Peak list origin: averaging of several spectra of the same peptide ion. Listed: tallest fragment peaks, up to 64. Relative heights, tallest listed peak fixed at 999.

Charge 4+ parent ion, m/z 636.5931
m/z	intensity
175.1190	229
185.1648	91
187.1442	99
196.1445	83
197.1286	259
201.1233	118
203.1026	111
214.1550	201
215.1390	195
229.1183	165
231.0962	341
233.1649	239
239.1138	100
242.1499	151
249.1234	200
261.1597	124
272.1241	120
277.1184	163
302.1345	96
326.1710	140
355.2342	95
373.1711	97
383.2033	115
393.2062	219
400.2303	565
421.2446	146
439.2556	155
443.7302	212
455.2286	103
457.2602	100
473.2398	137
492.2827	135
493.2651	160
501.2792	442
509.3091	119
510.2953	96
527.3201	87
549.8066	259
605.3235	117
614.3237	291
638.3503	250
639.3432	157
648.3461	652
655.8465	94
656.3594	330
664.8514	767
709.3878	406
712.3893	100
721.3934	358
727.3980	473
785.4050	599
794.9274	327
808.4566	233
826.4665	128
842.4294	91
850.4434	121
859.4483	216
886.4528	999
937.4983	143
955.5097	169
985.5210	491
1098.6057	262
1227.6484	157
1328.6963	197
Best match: QILTAEAVEFLTELVTHFTPQR
Match confidence: 99%
PTMs: none
Monoisotopic mass: 2542.3431 Da
Matched intensity: 94%
Backbone bonds with an ion: 18 of 21
Protein: Malate synthase A (aceB, P08997)
Residues: 23-44
Taxon: Escherichia coli
Explained peaks: y1 175.1190 | int(LT-CO) 187.1442 | int(LT-H2O) 197.1286 | int(VT) 201.1233 | int(TE-CO) 203.1026 | a2 214.1550 | int(LT) 215.1390 | int(VE) 229.1183 | int(TE) 231.0962 | int(FL-CO) 233.1649 | int(TH) 239.1138 | b2 242.1499 | int(FT) 249.1234 | int(FL) 261.1597 | int(AEA) 272.1241 | int(EF) 277.1184 | int(TAE) 302.1345 | b3 355.2342 | int(TAEA) 373.1711 | y3-NH3 383.2033 | y6++ 393.2062 | y3 400.2303 | b4-NH3 439.2556 | y7++ 443.7302 | int(LTEL) 457.2602 | y8++ 493.2651 | y4 501.2792 | b5-H2O 509.3091 | b5-NH3 510.2953 | b5 527.3201 | y9++ 549.8066 | y10-H2O++ 605.3235 | y10++ 614.3237 | b6-H2O 638.3503 | b6-H2O isotope 639.3432 | y5 648.3461 | y11-H2O++ 655.8465 | b6 656.3594 | y11++ 664.8514 | b7-H2O 709.3878 | y12-H2O++ 712.3893 | y12++ 721.3934 | b7 727.3980 | y6 785.4050 | y13++ 794.9274 | b8-H2O 808.4566 | b8 826.4665 | y14-H2O++ 850.4434 | y14++ 859.4483 | y7 886.4528 | b9-H2O 937.4983 | b9 955.5097 | y8 985.5210 | y9 1098.6057 | y10 1227.6484 | y11 1328.6963

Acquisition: Taxon: Escherichia coli. Which fragmentation method? HCD.